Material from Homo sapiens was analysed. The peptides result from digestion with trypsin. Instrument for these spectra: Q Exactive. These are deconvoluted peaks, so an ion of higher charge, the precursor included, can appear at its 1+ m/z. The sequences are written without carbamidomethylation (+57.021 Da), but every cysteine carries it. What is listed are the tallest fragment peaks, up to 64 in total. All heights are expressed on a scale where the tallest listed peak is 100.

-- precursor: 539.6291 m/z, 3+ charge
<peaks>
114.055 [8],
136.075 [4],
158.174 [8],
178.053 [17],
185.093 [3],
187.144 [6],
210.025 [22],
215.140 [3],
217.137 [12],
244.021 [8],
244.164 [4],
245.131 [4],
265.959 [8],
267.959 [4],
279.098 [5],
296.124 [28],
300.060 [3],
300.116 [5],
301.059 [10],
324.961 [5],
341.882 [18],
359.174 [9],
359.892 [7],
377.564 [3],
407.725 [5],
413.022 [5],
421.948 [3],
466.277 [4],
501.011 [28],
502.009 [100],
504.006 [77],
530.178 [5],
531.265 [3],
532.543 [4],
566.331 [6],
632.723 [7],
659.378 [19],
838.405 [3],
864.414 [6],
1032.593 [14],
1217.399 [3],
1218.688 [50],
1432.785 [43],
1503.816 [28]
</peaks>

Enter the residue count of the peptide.
Length: 15 residues.

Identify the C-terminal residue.
Lysine [K].

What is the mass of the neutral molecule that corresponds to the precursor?
With 1.00728 as the proton mass, (m/z − 1.00728) × 3 = 1615.865 Da.

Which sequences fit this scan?
* [Acetyl]-AADVSVTHRPPLSPK: 0.99

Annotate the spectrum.
| m/z | ion |
|---|---|
| 1218.688 | y11+ |
| 1432.785 | y13+ |
| 1503.816 | y14+ |
| 659.378 | y12++ |
| 1032.593 | y9+ |
| 114.055 | b1+ |
| 566.331 | y10++ |
| 300.116 | b3+ |
| 244.164 | y2+ |
| 466.277 | y8++ |
| 185.093 | b2+ |

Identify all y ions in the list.
y2, y8, y9, y10, y11, y12, y13 and y14.

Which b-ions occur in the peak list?
b1, b2 and b3.

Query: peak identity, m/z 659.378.
Assignment for m/z 659.378: y12++, i.e. the last 12 residues (VSVTHRPPLSPK), charge 2+.